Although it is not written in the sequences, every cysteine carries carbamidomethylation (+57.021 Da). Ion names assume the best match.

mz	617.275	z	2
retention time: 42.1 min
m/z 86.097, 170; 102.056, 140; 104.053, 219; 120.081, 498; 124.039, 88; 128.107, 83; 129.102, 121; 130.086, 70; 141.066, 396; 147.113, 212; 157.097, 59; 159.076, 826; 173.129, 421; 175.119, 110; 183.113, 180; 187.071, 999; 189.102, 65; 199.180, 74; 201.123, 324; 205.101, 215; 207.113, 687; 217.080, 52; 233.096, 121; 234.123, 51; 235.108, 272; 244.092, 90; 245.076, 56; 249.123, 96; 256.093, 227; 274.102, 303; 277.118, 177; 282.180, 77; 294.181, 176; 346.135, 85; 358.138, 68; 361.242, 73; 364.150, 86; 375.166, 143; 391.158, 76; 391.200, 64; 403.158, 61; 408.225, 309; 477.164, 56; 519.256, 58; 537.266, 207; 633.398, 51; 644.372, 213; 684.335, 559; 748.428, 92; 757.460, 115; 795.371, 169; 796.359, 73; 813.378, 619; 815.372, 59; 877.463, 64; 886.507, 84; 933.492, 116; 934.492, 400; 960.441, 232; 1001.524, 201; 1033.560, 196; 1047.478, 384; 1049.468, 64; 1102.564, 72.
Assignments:
* 147.11 = y1 +K
* 294.18 = y2 +F
* 408.23 = y3 +N
* 537.27 = y4 +E
* 684.34 = y5 +F
* 813.38 = y6 +E
* 960.44 = y7 +F
* 1047.48 = y8 +S
* 187.07 = b2 +GE
* 274.10 = b3 +S
* 129.10 = y1-H2O
* 130.09 = y1-NH3
* 391.20 = y3-NH3
* 519.26 = y4-H2O
* 795.37 = y6-H2O
* 256.09 = b3-H2O
* 403.16 = b4-H2O
* 159.08 = a2
* 207.11 = internal SF-CO
* 217.08 = internal ES
* 235.11 = internal SF
* 244.09 = internal EN
* 249.12 = internal FE-CO
* 277.12 = internal FE
* 364.15 = internal ESF
* 391.16 = internal FEN
* 102.06 = imm(E)
* 120.08 = imm(F)
Proposed peptides:
#1 GESFEFENFK | secure, 99%
Share of listed intensity explained: 61%
Backbone bonds with an ion: 8 of 9
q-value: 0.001
Protein: C-type lectin domain-containing protein (PSYICH_LOCUS13217, A0A9P0D2A9)
Location: 103-112
Observed mass: 1232.535 Da
Residues the ladder does not order: G1-E2
Another precursor seems to contribute: MTDEINEIIR (2+), giving y1 175.12, b2 233.10, b4 477.16, y5 644.37, y6 757.46, y8 1001.52

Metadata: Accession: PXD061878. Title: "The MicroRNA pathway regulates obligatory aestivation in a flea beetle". The sample comes from Psylliodes chrysocephalus. Experimental condition: material: whole body, adult females (pool of 4). Protein digestion was performed with trypsin. Tandem mass spectra were obtained on Q Exactive by means of HCD fragmentation.